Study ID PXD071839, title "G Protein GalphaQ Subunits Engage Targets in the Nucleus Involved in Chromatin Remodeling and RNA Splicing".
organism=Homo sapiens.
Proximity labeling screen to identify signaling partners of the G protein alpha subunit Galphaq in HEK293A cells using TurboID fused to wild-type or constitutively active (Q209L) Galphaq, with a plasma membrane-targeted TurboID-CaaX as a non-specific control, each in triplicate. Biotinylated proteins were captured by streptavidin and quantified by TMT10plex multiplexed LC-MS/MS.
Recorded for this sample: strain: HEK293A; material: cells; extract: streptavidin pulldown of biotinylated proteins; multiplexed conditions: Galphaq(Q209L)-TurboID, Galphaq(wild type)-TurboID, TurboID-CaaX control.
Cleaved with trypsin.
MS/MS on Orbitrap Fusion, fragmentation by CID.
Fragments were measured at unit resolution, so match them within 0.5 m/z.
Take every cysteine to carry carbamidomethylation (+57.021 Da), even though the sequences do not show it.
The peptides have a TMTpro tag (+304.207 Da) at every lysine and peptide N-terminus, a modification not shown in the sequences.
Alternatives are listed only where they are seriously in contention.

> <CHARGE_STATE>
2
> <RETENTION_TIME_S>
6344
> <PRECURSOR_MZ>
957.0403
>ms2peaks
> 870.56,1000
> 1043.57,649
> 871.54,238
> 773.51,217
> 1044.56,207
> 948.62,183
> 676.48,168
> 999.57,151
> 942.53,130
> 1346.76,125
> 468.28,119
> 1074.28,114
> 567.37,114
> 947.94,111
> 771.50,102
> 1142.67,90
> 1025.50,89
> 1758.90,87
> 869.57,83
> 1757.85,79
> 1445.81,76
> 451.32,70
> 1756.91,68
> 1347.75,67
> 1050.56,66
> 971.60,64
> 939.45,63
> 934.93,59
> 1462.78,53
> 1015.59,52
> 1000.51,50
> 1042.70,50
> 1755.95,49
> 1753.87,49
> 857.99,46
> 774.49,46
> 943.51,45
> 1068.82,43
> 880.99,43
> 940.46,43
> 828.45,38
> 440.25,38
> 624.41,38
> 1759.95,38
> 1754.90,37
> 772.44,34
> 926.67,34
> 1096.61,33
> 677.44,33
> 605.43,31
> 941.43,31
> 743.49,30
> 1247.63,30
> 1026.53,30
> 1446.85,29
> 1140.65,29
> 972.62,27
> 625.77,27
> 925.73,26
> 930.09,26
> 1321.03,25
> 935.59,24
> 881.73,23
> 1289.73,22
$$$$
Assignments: 451.32 [y1]; 676.48 [y3]; 773.51 [y4]; 870.56 [y5]; 971.60 [y6]; 1142.67 [y8]; 1289.73 [y9]; 1346.76 [y10]; 468.28 [b1]; 567.37 [b2]; 624.41 [b3]; 771.50 [b4]; 828.45 [b5]; 942.53 [b6]; 1043.57 [b7]; 1140.65 [b8]; 1462.78 [b11]; 1025.50 [b7-H2O]; 440.25 [a1]; 743.49 [a4]; 1015.59 [a7]; 947.94 [precursor-H2O^2]; 677.44 [y3+i]; 772.44 [b4+i]; 774.49 [y4+i]; 871.54 [y5+i]; 943.51 [b6+i]; 972.62 [y6+i]; 1044.56 [b7+i]; 1347.75 [y10+i]
Ranked matches:
  YVGFGNTPPPQK (almost certain)
Calculated mass: 1912.0704 Da
Bond coverage: 10 of 11
Protein's organism: Homo sapiens
Neutral mass: 1912.066 Da
Order not shown by the fragments: P10-Q11